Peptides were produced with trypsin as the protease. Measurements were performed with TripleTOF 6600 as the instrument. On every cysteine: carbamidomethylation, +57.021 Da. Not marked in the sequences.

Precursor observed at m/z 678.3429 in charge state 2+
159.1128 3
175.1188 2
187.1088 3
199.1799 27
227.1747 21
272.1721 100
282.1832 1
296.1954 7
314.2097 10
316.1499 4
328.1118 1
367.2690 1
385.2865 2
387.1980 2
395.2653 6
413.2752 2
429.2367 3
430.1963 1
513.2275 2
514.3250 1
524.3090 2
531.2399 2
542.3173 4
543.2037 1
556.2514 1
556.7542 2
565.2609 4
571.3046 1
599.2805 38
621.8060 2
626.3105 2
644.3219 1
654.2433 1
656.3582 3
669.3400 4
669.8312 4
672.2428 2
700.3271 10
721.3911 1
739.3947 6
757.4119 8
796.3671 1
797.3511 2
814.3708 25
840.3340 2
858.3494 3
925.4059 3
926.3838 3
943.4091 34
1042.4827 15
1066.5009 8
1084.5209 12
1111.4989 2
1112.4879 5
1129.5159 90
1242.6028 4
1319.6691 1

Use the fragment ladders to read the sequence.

The precursor ion (m/z 678.3429, charge 2+) has a neutral mass of 1354.671 Da.

For the y series, read from the C-terminus and start from water plus a proton (19.018):
y1 175.1188: +156.1010 = R
y2 272.1721: +97.0533 = P
y3 387.1980: +115.0259 = D
y5 599.2805: +212.0825 = a mass that would fit D + P
y6 700.3271: +101.0466 = T
y7 814.3708: +114.0437 = N
y8 943.4091: +129.0383 = E
y9 1042.4827: +99.0736 = V
y10 1129.5159: +87.0332 = S
y11 1242.6028: +113.0869 = L/I
Gap from the last y ion to MH+: 113.08 = L/I

We read the b series from the N-terminus, starting from a proton (1.007):
b2 227.1747: +226.1674 = tentatively L/I + L/I
b3 314.2097: +87.0350 = S
b4 413.2752: +99.0655 = V
b5 542.3173: +129.0421 = E
b6 656.3582: +114.0409 = N
b7 757.4119: +101.0537 = T
b? 1084.5209: +327.1090 = a gap that this step does not resolve
Mass difference, last b ion to MH+ minus H2O: 253.15 = a mass that would fit P + R

These singly charged ions give only part of the sequence: LLSVENT<gap 212.0825>DPR. Mass does not tell L from I, so L stands for either.

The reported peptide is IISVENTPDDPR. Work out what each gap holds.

Gap 212.0825 -> PD (212.080)
Its calculated mass is 1354.673 Da, and the precursor gives 1354.671.

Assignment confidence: 0.99
Peak labels: y2 = 272.1721, y10 = 1129.5159, y5 = 599.2805, y8 = 943.4091, a2 = 199.1799, y7 = 814.3708, b2 = 227.1747, y9 = 1042.4827, b10 = 1084.5209, y6 = 700.3271, b3 = 314.2097, b10-H2O = 1066.5009, b7 = 757.4119, b3-H2O = 296.1954, b4-H2O = 395.2653, b7-H2O = 739.3947, y10-NH3 = 1112.4879, parent-NH3 2+ = 669.8312, internal-SVE = 316.1499, b5 = 542.3173, parent-H2O 2+ = 669.3400, y10 2+ = 565.2609, y11 = 1242.6028, internal-ISVE = 429.2367, internal-SV-CO = 159.1128, y8-H2O = 925.4059, y8-NH3 = 926.3838, internal-SV = 187.1088, b6 = 656.3582, y1 = 175.1188, y9-NH3 2+ = 513.2275, y11 2+ = 621.8060, b5-H2O = 524.3090, y10-NH3 2+ = 556.7542, y10-H2O = 1111.4989, y3 = 387.1980, b4 = 413.2752, y7-NH3 = 797.3511, y7-H2O = 796.3671, internal-SVEN = 430.1963, a5 = 514.3250, internal-PDD = 328.1118, y10-H2O 2+ = 556.2514